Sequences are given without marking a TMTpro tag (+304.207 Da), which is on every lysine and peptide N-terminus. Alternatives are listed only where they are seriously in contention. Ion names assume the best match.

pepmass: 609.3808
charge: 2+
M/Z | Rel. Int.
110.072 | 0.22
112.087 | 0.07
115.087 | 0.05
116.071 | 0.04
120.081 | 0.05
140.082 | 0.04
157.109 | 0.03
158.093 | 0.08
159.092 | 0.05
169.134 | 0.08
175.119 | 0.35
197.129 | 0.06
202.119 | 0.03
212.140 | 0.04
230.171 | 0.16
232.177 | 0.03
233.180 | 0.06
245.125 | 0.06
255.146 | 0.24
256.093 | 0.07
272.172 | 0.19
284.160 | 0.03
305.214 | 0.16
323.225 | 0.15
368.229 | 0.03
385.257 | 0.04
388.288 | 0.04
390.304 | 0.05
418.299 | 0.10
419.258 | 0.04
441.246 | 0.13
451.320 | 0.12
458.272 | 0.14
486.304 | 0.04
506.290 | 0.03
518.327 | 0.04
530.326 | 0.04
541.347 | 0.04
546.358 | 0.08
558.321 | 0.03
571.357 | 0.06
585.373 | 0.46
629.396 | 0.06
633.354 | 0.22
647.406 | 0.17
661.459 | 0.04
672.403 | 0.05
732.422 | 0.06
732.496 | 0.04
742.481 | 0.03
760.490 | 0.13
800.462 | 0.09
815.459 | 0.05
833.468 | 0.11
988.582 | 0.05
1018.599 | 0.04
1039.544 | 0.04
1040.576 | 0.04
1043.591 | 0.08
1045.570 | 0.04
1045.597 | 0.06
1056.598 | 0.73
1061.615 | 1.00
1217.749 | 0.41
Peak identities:
mz,ion
1217.749,p+
175.119,y1+
647.406,b3+
305.214,cleaved tag
458.272,y4+
760.490,b4+
441.246,y4-NH3+
418.299,b1+
800.462,y7+
158.093,y1-NH3+
546.358,b2+
112.087,immonium R-NH3
571.357,y5+
629.396,b3-H2O+
245.125,y2-NH3+
390.304,a1+
672.403,y6+
732.496,a4+
284.160,internal PVS
742.481,b4-H2O+
157.109,y1-H2O+
Best hit: LQTLPVSR, firm
Modifications: only the fixed ones
Mass error: +0.5 ppm
Explained intensity: 32%
Cleavages seen: 5 of 7
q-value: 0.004
Protein: Man(5)GlcNAc(2)-PP-dolichol translocation protein RFT1 (RFT1, Q96AA3)
Location: 213-220
Taxon: Homo sapiens
Measured neutral mass: 1216.747 Da

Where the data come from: The origin of the sample is Homo sapiens. The digestion used trypsin. Spectrometer: Q Exactive HF-X. The software merged each recognised isotope cluster into one peak at charge 1.